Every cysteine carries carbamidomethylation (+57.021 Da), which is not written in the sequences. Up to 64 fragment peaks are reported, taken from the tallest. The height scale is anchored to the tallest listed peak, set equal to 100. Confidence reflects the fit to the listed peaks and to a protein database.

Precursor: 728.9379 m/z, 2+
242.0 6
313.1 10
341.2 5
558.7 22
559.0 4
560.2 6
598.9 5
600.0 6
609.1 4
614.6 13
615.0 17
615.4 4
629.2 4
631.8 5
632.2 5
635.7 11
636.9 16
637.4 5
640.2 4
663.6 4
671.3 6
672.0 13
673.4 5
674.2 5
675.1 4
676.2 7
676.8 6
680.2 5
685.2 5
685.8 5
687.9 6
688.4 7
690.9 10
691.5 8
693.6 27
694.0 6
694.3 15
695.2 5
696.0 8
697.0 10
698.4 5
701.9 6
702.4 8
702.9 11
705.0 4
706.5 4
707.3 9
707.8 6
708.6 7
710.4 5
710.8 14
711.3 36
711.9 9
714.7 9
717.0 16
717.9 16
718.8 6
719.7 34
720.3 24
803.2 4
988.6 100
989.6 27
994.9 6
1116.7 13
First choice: ALGVKPNLVIYNR
Estimated confidence: 98%
Formula: C67H113N19O17; Calculated monoisotopic mass: 1455.8562 Da; Mass error: +3.5 ppm; Matched intensity: 37%; Backbone bonds with an ion: 5 of 12; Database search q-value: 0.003; Measured neutral mass: 1455.861 Da; Order taken from the database: P6-R13
Fragment annotation: 242.0: b3, 313.1: a4, 341.2: b4, 558.7: y9(2+), 636.9: y11(2+), 693.6: y12(2+), 719.7: precursor-H2O(2+), 988.6: y8, 989.6: y8 iso1, 1116.7: y9

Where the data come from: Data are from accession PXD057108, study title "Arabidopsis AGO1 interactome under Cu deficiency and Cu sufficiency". Derived from Arabidopsis thaliana. Sample conditions: strain: Col-0; material: seedlings; time: 12 days growth; extract: Strep-Tactin affinity purification of TST-AGO1 complexes. Enzyme used for proteolysis: trypsin. Setup: Orbitrap Fusion, CID. Fragment tolerance: 0.5 m/z.